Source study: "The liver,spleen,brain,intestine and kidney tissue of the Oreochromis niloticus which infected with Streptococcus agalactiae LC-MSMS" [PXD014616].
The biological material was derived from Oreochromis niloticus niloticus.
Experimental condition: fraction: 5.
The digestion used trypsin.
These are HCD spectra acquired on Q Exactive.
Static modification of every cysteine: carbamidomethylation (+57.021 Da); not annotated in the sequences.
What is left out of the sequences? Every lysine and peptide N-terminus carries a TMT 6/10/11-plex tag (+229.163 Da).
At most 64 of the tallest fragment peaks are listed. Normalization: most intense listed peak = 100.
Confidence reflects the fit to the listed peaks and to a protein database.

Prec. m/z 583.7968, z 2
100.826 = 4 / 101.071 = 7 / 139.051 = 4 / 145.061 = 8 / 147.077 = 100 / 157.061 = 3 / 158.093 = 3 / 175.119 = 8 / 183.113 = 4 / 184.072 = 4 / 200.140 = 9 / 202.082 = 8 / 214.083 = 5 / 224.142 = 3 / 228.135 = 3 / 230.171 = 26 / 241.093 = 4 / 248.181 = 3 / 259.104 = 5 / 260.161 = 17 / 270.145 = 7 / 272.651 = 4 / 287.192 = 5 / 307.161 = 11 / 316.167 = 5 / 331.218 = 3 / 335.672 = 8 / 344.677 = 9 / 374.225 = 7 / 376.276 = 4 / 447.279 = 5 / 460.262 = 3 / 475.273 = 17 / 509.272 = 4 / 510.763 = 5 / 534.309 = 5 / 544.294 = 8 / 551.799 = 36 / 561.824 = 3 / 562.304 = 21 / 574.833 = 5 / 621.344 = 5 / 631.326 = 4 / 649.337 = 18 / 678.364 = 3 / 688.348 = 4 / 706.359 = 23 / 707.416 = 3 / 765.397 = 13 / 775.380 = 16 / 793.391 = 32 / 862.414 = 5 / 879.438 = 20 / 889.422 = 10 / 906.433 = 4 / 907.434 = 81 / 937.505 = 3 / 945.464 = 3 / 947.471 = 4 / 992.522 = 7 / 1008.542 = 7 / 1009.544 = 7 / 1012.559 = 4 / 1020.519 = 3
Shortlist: {"GSTSSGSNIQ": 0.99}
Mods: only the fixed ones
Precursor mass error: +1.1 ppm
Cleavages seen: 9 of 9
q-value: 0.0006
Source protein: Serine/threonine-protein phosphatase (PPP3CA, A0A669DDB5)
Residues: 525-534
Measured neutral mass: 1165.579 Da
Stretches of unproven order: none
Fragment matches:
ion	m/z
y1	147.077
b8	907.434
b7	793.391
whole tag	230.171
b6	706.359
b4	562.304
a8	879.438
b5	649.337
b3	475.273
y2	260.161
b7-18	775.380
a7	765.397
b8-18	889.422
internal-NI-28	200.140
internal-SG	145.061
b4-18	544.294
internal-SN	202.082
immonium Q	101.071
a9	992.522
b2	374.225
internal-GSN	259.104
a3	447.279
b1	287.192
a5	621.344
a4	534.309
internal-SN-18	184.072
internal-GSN-18	241.093
b5-18	631.326
b6-18	688.348
b9	1020.519
a6	678.364
internal-NI	228.135